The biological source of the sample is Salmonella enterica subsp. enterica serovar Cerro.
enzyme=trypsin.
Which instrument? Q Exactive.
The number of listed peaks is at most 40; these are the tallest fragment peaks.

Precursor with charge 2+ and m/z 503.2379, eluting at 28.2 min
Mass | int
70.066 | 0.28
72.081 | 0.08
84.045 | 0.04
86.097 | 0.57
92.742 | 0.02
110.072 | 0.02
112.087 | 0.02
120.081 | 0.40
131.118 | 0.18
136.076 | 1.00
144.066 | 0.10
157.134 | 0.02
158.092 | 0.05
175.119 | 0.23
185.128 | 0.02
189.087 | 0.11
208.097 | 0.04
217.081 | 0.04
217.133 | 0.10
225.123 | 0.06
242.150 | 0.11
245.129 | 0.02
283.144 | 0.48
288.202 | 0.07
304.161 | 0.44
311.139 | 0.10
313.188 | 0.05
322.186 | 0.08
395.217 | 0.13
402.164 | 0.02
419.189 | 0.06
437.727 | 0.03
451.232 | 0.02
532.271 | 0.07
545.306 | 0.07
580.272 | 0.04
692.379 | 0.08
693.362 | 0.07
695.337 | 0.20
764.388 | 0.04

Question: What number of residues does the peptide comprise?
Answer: 7 residues in total.

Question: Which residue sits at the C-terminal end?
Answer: Arginine (R).

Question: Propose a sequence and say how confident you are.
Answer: {"YFYLDER": "99%"}

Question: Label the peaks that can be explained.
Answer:
- E-H2O immonium, 84.045
- L/I immonium, 86.097
- R-NH3 immonium, 112.087
- F immonium, 120.081
- Y immonium, 136.076
- y1-NH3, 158.092
- y1, 175.119
- a2, 283.144
- y2, 304.161
- b2, 311.139
- y3-NH3, 402.164
- y3, 419.189
- y4, 532.271
- y5, 695.337